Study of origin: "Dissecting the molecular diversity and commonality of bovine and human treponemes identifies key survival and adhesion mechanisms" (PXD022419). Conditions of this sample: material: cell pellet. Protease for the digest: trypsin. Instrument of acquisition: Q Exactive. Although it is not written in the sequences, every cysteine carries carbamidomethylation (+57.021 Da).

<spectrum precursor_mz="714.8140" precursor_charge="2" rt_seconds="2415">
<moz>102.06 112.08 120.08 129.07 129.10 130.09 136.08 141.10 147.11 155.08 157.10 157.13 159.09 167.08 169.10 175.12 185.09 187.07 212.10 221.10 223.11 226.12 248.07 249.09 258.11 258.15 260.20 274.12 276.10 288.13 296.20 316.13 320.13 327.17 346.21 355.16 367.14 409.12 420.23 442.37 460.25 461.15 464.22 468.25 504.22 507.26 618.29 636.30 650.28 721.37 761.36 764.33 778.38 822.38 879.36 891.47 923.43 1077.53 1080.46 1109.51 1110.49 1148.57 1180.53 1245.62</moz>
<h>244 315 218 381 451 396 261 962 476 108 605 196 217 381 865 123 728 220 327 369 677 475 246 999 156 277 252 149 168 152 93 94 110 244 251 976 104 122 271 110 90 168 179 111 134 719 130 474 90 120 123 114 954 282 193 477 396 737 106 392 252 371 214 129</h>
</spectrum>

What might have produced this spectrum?
* M[Oxidation]TAGETWESCIK (near certain)

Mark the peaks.
b2+ at 249.09 | b2-CH4SO+ at 185.09 | y4+ at 507.26 | y1+ at 147.11 | y5+ at 636.30 | y1-H2O+ at 129.10 | y1-NH3+ at 130.09 | y7+ at 923.43 | y9+ at 1109.51 | a2+ at 221.10 | y6+ at 822.38 | y3+ at 420.23 | y2+ at 260.20 | immonium E at 102.06 | immonium W at 159.09 | y10+ at 1180.53 | int. AGE at 258.11 | y5-H2O+ at 618.29 | b3+ at 320.13
Likely co-fragmented peptide: LAPAGEIGGGFNAQK [z=2] - y3+ at 346.21 | y4+ at 460.25 | y7+ at 721.37 | y8+ at 778.38 | y9+ at 891.47 | y11+ at 1077.53 | y12+ at 1148.57 | y13+ at 1245.62